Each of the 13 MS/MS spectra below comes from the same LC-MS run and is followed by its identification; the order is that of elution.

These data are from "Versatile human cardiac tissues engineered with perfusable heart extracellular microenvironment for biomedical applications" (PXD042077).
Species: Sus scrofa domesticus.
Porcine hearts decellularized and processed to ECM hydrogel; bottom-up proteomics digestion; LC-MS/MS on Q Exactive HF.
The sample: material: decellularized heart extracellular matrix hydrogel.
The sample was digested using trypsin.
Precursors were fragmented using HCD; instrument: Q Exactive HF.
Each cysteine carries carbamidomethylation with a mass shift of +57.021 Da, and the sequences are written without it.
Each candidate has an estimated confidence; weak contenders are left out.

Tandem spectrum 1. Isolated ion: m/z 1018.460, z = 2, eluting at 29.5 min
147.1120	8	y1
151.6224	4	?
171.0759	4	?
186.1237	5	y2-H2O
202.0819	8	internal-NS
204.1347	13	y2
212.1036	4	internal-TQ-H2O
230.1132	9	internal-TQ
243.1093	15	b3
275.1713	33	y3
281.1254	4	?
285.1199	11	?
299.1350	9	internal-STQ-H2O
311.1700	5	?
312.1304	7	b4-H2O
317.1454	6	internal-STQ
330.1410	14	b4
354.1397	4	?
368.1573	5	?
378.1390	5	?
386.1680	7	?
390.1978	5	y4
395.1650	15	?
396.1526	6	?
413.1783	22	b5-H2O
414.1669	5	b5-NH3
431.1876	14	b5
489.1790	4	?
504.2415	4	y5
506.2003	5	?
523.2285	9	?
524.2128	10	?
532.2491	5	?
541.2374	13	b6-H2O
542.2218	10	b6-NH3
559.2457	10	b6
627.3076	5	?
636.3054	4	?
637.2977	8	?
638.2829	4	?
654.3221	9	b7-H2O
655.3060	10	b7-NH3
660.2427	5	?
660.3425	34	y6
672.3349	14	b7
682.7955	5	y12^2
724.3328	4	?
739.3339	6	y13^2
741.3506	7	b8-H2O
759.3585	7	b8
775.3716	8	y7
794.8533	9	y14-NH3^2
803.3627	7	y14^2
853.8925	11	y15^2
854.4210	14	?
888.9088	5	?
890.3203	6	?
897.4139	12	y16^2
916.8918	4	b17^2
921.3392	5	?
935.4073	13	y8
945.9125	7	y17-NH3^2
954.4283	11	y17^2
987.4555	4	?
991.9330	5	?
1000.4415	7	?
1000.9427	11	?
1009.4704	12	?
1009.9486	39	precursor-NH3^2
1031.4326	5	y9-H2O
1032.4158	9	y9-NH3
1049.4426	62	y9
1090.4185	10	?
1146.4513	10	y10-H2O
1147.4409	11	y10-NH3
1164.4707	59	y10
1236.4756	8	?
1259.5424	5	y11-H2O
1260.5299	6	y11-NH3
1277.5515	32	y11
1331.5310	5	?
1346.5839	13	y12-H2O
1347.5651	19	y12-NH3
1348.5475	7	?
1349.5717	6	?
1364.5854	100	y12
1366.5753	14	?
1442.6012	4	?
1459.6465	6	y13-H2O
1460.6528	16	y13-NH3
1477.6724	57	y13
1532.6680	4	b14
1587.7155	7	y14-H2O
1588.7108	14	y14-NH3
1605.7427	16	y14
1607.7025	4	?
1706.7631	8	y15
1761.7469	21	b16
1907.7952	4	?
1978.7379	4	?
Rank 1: GANSTQLSIDNCDRNDAGK - 99%

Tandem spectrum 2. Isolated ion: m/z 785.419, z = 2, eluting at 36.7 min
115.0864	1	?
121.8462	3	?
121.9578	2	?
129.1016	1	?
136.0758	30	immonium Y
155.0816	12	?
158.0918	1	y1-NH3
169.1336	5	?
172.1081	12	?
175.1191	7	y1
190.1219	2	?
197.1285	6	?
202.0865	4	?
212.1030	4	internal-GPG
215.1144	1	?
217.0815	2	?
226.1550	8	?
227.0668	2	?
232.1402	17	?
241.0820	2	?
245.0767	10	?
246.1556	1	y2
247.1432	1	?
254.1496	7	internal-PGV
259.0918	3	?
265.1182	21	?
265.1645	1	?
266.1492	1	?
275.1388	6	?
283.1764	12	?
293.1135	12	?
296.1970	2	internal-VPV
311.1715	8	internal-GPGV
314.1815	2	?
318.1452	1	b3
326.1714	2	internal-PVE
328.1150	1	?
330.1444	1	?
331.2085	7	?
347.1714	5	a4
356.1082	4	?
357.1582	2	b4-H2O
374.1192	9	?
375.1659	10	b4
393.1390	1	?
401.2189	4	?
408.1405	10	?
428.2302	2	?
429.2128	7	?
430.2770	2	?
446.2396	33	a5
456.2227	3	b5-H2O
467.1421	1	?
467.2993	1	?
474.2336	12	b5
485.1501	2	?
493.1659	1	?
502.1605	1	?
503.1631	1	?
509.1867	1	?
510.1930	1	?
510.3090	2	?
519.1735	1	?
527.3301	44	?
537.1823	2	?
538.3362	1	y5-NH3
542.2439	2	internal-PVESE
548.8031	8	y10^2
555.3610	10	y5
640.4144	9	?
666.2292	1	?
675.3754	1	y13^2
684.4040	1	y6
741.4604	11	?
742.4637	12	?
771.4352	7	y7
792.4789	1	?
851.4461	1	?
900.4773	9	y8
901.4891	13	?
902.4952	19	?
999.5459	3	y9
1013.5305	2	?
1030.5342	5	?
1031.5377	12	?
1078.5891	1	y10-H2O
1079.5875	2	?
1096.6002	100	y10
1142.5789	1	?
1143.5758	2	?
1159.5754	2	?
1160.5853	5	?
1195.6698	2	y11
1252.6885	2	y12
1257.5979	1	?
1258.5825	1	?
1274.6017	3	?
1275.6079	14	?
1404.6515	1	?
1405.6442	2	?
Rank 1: YGPGVPVESEPIVAR - 99%
Likely co-fragmented peptide: YEDEECTLPVVGR (2+, m/z 783.86): 232.1402 (y2), 293.1135 (b2), 331.2085 (y3), 408.1405 (b3), 430.2770 (y4), 527.3301 (y5), 537.1823 (b4), 640.4144 (y6), 666.2292 (b5), 741.4604 (y7), 901.4891 (y8), 1030.5342 (y9), 1159.5754 (y10), 1274.6017 (y11)

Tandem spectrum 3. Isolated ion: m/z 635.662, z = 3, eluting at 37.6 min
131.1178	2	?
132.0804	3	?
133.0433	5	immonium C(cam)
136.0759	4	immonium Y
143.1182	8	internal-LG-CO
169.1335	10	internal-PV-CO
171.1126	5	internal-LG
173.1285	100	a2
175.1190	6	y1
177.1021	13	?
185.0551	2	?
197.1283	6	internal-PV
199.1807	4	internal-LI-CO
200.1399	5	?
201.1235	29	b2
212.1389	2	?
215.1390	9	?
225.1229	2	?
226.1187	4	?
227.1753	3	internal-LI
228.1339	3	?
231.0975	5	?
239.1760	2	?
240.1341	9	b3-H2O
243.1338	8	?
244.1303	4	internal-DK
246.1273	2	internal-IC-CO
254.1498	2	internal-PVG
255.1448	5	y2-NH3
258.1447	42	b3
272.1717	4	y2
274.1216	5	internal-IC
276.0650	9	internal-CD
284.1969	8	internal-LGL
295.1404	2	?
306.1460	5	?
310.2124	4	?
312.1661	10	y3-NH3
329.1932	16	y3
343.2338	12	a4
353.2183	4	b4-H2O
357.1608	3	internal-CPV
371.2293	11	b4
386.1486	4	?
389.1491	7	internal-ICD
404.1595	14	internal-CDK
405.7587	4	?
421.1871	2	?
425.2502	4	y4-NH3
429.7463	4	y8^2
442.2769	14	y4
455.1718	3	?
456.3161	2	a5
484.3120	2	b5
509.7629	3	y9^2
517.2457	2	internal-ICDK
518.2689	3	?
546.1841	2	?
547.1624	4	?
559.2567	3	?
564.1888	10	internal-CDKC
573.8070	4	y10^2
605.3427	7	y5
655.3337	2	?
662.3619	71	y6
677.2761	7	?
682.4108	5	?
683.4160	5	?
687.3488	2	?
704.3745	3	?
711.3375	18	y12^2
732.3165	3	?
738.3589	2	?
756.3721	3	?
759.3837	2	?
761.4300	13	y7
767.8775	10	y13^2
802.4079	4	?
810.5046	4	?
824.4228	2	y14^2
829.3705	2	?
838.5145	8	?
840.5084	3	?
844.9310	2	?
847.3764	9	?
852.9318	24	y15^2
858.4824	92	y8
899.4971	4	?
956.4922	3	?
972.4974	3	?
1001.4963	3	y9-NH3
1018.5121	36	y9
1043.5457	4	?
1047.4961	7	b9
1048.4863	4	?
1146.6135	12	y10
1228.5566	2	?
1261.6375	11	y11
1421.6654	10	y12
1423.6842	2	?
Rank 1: SLGLICDKCPVGYIGPR - 99%

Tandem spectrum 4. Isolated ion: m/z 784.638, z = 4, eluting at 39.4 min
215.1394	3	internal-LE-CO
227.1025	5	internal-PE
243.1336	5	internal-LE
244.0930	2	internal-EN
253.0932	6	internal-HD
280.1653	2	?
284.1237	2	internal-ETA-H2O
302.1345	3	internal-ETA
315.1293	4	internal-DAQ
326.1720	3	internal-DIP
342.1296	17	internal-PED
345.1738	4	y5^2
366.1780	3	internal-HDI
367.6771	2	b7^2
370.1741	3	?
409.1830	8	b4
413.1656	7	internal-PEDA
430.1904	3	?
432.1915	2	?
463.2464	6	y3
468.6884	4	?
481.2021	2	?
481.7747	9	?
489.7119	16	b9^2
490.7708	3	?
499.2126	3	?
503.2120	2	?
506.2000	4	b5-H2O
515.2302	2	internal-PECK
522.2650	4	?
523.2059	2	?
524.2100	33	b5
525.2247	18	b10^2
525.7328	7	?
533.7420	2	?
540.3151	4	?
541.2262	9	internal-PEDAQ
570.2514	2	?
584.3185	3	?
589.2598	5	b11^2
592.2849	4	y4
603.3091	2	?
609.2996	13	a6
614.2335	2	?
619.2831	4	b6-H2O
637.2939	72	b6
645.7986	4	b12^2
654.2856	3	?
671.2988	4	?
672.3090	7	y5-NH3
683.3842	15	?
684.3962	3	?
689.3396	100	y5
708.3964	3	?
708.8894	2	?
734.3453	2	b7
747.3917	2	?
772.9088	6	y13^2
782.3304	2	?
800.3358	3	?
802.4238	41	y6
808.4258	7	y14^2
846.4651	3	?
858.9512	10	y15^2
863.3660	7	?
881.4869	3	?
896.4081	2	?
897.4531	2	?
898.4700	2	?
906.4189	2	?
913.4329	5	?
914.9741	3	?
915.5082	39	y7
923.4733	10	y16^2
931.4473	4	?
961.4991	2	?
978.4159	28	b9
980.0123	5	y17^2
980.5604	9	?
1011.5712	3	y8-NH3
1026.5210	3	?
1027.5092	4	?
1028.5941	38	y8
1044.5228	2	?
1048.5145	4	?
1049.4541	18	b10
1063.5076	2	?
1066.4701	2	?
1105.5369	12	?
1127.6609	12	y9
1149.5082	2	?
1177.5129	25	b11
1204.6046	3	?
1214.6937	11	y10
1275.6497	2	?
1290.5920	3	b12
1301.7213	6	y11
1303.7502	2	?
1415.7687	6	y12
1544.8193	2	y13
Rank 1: DGVHDIPEDAQLETAENSSVIIIPECKR - 99%

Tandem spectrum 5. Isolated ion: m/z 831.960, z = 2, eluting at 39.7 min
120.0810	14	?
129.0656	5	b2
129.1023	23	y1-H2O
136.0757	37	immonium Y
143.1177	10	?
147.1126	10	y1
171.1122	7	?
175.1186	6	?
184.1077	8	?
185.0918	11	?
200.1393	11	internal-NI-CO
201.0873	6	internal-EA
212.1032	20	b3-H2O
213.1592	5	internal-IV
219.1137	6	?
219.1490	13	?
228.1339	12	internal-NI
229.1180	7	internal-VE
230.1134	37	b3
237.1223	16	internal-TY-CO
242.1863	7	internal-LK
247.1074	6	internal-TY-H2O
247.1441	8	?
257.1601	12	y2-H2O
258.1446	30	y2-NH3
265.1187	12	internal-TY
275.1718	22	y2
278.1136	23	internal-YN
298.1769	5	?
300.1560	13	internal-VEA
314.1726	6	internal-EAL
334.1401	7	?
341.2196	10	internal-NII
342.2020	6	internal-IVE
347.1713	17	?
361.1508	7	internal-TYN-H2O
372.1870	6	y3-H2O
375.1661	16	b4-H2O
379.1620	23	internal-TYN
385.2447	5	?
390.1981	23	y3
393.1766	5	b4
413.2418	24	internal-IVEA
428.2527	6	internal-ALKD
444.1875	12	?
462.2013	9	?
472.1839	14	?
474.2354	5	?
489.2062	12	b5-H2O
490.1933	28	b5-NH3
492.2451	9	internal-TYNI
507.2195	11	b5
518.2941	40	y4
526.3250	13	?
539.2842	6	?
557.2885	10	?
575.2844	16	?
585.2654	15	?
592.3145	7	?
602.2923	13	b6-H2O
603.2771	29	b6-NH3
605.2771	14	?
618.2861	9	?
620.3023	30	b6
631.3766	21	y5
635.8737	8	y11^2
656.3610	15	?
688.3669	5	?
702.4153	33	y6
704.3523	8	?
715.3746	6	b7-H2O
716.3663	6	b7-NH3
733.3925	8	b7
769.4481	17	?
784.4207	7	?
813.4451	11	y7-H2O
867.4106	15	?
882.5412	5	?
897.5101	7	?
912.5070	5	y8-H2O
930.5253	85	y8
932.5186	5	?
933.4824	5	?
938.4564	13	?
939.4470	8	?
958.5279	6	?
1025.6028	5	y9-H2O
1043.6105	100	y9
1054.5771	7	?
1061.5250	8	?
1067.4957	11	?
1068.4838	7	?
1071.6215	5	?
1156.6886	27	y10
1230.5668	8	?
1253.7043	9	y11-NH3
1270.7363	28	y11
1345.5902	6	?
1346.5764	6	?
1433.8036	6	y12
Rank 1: GATYNIIVEALKDQK - 99%

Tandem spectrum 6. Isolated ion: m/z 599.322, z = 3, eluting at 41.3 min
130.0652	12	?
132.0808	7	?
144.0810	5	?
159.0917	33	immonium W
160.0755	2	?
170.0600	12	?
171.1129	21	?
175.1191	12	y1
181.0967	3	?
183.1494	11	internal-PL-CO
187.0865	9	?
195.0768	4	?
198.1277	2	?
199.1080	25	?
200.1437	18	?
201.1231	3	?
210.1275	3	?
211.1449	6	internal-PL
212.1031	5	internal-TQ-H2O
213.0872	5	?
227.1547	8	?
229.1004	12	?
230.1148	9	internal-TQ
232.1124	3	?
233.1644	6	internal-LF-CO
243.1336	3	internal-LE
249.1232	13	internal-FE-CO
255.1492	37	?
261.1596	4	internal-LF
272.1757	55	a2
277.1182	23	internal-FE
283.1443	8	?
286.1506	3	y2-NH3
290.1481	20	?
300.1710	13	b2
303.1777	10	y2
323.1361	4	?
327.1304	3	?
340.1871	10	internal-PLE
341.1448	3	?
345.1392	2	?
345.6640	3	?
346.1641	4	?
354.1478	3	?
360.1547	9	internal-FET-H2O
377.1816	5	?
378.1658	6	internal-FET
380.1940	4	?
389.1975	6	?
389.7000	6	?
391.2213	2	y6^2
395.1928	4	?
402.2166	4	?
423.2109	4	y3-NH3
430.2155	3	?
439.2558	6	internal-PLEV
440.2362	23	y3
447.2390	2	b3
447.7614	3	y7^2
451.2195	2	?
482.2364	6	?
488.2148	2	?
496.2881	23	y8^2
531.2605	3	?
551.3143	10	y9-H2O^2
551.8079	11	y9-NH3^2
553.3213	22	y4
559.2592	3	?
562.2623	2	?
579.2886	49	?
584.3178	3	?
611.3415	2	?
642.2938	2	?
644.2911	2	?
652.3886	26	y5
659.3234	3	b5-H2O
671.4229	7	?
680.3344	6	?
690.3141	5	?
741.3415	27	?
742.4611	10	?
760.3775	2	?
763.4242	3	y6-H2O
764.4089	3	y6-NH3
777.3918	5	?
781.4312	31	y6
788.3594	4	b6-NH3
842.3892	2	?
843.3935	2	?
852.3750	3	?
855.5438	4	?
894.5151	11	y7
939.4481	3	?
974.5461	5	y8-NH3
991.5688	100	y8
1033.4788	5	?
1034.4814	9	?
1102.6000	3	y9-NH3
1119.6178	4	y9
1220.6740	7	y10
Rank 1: WLFETQPLEVIHQR - 99%

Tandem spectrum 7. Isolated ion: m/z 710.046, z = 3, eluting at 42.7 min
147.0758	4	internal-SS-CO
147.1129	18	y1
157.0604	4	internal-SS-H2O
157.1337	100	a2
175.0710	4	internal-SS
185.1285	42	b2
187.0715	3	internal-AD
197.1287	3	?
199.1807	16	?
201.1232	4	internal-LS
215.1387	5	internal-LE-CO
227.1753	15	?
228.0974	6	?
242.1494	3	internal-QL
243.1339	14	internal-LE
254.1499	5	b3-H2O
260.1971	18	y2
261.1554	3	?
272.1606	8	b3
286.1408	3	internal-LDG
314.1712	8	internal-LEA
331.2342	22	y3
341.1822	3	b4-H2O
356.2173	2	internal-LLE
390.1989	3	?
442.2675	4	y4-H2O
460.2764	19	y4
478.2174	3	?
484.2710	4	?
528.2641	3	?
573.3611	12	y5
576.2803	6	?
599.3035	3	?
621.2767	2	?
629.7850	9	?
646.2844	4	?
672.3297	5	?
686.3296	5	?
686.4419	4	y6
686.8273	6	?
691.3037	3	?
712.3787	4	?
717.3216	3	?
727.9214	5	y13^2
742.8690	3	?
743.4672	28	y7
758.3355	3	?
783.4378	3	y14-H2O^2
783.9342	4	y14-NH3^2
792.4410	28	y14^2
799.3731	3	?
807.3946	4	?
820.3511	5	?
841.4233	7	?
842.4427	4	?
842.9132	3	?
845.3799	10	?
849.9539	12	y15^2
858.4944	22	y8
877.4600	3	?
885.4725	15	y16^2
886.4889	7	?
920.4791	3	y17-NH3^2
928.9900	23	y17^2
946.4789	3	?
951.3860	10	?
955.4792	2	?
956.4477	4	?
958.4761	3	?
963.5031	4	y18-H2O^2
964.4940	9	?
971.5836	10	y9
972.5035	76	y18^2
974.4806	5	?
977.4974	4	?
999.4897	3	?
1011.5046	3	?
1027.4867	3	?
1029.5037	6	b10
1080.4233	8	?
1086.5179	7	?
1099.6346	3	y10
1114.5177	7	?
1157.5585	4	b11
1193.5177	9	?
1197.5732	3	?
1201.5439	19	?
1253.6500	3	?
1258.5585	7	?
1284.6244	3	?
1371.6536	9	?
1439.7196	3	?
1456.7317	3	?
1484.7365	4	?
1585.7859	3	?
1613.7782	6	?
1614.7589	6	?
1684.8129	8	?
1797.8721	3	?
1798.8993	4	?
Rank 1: ALSSADERAQQLDGLLEALK - 99%
Likely co-fragmented peptide: LLIEMEDWEGGK (2+, m/z 710.35): 227.1753 (b2), 261.1554 (y3), 390.1989 (y4), 576.2803 (y5), 691.3037 (y6), 820.3511 (y7), 951.3860 (y8), 1193.5177 (y10)

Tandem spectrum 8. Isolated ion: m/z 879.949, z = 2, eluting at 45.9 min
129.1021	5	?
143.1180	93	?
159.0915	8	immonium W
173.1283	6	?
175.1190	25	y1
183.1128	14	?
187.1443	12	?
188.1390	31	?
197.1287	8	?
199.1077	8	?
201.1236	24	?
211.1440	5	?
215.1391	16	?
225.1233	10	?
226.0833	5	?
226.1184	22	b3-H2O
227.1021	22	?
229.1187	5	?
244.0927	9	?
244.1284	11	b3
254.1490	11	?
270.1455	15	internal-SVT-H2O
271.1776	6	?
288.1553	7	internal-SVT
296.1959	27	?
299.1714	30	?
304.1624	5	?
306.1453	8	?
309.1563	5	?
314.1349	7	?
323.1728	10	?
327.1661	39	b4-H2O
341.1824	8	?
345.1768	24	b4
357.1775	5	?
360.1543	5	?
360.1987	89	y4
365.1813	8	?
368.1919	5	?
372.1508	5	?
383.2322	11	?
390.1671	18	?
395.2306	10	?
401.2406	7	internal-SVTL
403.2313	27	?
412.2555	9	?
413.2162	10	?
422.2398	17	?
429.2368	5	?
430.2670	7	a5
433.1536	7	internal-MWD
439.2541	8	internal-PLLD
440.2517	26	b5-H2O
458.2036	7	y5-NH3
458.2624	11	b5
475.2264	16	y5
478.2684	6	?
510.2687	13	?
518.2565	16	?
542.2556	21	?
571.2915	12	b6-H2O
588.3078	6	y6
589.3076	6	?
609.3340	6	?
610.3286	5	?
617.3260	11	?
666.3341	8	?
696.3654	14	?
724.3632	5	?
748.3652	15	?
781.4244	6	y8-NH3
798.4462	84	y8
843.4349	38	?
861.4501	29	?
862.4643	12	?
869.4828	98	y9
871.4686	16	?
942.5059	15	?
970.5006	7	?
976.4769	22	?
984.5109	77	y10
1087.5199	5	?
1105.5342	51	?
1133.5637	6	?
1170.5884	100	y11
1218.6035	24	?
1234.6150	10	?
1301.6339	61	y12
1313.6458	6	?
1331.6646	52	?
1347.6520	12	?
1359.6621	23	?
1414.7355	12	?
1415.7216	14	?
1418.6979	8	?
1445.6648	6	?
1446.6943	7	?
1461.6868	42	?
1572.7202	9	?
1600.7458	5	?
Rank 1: GSVTLMWDAPLLDGGAR - 99%

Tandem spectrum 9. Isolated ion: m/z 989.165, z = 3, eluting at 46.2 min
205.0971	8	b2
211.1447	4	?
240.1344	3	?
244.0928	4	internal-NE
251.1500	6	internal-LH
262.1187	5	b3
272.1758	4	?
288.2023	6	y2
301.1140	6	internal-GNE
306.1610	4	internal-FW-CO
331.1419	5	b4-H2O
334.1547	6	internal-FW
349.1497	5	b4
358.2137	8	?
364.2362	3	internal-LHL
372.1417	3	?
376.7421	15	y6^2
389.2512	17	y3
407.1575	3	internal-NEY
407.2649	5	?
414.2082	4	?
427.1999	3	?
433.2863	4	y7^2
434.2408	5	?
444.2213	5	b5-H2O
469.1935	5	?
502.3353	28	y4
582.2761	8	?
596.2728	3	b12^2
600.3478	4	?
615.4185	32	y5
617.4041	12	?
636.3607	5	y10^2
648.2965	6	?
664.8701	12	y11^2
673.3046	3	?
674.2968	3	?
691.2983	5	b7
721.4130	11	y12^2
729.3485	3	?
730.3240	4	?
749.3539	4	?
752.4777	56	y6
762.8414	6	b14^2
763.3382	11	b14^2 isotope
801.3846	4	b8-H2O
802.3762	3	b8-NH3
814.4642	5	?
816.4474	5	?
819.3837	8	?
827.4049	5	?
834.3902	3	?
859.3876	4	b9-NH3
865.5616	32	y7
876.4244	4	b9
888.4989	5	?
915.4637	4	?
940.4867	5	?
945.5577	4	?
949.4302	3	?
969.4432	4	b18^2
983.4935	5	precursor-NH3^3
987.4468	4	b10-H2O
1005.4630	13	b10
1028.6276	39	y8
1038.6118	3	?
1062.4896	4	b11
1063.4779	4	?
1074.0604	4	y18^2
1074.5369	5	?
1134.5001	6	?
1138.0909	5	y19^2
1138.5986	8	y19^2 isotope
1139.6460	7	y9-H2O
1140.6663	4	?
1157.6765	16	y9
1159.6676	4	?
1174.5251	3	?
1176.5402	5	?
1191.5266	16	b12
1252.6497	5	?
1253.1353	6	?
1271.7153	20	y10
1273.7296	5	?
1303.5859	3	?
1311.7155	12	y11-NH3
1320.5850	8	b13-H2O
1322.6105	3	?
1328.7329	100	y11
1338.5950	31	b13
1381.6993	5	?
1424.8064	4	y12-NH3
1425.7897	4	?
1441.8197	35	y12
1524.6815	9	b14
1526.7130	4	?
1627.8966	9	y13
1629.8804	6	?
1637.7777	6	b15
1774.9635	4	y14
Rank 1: GFGSLNDKGEGEFWLGNEYLHLLTLR - 99%

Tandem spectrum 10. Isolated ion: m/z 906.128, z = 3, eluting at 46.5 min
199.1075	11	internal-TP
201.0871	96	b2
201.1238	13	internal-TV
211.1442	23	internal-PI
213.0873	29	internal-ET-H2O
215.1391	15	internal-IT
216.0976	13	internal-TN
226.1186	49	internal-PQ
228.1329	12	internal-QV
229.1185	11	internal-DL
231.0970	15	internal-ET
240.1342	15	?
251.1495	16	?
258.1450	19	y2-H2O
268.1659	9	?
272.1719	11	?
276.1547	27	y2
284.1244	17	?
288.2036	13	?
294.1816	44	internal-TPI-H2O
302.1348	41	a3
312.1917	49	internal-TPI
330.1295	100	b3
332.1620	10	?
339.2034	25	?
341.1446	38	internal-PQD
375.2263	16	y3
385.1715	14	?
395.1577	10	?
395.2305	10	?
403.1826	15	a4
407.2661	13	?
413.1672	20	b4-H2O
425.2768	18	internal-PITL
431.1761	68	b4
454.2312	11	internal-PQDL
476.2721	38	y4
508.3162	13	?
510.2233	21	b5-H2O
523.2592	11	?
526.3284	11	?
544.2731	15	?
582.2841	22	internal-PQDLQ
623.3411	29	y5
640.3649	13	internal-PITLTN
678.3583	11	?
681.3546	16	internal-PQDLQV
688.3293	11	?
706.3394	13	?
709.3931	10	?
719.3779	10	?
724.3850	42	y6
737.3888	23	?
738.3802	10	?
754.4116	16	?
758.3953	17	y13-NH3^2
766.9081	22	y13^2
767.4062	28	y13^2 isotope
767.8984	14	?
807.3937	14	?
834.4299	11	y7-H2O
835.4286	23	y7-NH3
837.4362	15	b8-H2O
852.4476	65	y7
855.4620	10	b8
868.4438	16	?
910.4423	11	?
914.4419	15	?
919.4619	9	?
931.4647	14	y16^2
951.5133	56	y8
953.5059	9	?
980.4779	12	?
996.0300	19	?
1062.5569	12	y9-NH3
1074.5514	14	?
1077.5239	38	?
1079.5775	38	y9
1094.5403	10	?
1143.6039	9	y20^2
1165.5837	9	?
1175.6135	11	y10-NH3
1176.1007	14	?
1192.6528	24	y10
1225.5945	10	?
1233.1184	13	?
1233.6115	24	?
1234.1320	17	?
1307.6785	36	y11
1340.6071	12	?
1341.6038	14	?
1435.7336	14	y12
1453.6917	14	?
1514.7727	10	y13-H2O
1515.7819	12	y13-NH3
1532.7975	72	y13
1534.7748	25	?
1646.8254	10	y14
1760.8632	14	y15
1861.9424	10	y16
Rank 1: (ac)-SAETPITLTNNPQDLQVQTFTVEK - 99%

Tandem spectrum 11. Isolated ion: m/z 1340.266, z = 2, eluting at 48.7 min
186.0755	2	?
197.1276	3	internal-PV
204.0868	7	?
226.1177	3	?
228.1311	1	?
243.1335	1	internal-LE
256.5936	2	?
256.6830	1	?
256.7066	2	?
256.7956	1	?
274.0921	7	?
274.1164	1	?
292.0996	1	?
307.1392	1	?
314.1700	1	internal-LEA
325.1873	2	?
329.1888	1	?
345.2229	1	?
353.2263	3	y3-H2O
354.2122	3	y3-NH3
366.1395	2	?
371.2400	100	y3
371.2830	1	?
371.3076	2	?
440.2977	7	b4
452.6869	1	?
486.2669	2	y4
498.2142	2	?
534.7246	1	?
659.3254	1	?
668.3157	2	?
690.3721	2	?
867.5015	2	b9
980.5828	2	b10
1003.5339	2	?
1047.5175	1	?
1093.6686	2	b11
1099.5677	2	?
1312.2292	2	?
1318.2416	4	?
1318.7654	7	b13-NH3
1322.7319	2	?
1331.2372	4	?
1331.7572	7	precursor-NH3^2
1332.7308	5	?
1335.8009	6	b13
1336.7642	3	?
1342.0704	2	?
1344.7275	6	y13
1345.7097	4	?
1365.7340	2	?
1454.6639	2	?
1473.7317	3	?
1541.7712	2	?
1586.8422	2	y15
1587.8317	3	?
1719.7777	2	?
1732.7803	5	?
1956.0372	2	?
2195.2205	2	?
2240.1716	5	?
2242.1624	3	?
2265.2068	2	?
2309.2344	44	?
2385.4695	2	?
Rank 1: GLLRPSTAALLLEAQAATGFLVDPVR - 90%

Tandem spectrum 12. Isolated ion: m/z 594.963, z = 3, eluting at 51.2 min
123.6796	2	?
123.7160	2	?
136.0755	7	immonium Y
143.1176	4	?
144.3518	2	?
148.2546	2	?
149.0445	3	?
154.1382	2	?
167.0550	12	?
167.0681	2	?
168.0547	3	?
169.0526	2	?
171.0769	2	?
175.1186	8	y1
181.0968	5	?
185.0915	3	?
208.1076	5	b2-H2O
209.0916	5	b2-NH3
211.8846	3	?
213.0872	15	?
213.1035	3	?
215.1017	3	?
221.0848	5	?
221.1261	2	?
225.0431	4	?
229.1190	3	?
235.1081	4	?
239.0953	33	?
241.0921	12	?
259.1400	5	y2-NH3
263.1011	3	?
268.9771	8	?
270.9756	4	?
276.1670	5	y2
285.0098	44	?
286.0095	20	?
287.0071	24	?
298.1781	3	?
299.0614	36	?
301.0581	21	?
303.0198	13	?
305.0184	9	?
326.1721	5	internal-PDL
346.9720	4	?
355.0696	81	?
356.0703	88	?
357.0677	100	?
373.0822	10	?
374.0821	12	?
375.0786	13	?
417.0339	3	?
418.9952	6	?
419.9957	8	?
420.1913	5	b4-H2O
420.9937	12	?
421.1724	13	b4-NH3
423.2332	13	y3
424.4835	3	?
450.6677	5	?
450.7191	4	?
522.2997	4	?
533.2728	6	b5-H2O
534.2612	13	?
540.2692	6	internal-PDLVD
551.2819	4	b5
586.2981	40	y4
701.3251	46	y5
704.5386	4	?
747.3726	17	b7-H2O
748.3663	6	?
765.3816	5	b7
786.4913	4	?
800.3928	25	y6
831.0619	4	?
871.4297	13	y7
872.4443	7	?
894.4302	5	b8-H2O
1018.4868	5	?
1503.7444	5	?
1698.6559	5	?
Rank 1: QPPDLVDFAVDYFTR - 99%

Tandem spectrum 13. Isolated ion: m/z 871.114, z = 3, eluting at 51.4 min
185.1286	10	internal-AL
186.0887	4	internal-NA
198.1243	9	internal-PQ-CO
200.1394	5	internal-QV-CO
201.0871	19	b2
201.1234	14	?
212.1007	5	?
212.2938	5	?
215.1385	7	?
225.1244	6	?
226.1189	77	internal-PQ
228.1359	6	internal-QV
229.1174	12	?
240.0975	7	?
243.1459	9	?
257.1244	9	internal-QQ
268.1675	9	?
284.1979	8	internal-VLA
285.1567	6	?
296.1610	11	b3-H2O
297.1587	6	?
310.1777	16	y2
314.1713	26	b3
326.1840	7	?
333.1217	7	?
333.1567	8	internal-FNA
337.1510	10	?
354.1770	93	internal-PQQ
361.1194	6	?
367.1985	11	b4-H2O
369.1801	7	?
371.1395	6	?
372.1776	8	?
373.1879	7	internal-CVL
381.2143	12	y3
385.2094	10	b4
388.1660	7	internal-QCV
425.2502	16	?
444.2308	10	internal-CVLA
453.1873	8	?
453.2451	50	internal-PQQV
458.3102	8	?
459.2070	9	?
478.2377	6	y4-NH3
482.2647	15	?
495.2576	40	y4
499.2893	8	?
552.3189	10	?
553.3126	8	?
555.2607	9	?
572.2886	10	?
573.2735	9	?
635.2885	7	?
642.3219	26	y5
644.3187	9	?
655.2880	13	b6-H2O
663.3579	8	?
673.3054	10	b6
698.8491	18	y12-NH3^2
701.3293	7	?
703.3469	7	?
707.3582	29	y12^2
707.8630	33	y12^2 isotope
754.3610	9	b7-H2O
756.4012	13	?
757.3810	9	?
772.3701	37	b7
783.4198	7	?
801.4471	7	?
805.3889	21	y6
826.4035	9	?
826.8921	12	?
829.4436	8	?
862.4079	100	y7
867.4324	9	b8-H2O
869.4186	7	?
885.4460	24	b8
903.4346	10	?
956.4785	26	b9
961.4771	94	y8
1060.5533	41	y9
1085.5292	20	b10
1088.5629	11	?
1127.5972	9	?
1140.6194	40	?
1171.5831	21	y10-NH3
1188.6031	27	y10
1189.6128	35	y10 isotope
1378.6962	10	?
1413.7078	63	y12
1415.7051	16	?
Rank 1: EALAQCVLAEIPQQVVGYFNAYK - 99%